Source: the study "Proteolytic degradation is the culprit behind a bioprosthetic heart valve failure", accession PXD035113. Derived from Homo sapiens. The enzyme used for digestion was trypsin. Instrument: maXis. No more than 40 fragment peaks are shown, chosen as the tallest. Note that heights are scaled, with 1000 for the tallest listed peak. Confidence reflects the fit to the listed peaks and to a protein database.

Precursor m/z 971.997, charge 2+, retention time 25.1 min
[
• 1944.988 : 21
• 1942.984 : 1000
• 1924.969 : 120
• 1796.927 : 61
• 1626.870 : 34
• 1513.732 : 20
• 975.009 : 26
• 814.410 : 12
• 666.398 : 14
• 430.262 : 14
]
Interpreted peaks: 430.262 = y4; 666.398 = y6 +HV; 1513.732 = b13; 1796.927 = b16 +IGL; 1942.984 = p
First choice: EFTESQLQEGKHVIGLQ (toss-up, 60%) / anything else (toss-up, 40%)
Precursor neutral mass: 1941.979 Da